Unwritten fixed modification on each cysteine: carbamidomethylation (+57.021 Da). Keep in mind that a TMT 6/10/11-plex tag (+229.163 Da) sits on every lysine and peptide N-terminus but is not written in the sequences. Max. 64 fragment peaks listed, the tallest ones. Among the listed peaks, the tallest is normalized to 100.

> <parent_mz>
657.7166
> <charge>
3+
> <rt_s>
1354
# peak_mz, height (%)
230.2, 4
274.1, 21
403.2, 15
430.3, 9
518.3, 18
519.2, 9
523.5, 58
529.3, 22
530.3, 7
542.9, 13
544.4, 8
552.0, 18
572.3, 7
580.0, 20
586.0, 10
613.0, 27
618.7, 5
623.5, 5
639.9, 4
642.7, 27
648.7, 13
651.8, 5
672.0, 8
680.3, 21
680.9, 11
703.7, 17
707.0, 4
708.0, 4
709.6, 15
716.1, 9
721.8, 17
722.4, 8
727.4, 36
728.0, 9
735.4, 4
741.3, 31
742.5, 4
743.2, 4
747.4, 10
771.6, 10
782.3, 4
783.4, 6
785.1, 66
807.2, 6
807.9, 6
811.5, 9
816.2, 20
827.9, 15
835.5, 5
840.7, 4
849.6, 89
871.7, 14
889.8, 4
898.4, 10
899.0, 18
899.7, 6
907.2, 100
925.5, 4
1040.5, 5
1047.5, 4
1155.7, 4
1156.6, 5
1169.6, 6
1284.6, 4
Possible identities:
#1 SIVPNALGKDDEVR [high, 99%]
Modified residues: only the fixed ones; Formula: C80[13C]8H149N21[15N]2O27; Monoisotopic mass: 1970.1202 Da; Cleavages seen: 9 of 13; From protein: Formate acetyltransferase 1 (pflB, P09373); Taxon: Escherichia coli; Measured neutral mass: 1970.128 Da; Cleavage: one end was not made by the enzyme
Fragment matches:
m/z 274.1: y2
m/z 403.2: y3
m/z 518.3: y4
m/z 1047.5: y7
m/z 721.8: y11++
m/z 771.6: y12++
m/z 827.9: y13++
m/z 430.3: b2
m/z 529.3: b3
m/z 811.5: b6
m/z 727.4: b10++
m/z 785.1: b11++
m/z 849.6: b12++
m/z 899.0: b13++
m/z 651.8: precursor-H2O+++
m/z 530.3: b3 M+1

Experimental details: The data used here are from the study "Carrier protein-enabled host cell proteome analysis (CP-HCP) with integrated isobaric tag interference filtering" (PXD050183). The sample under study is from Escherichia coli. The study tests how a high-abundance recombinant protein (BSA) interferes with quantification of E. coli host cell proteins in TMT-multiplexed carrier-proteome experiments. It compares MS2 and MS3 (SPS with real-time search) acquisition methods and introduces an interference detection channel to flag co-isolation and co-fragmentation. Recorded for this sample: strain: DH5-alpha; material: cell lysate digest; medium: LB broth. Digestion: trypsin. Fragmentation by CID; spectra measured on Orbitrap Fusion. Low-resolution MS/MS; allow 0.5 m/z on fragment masses.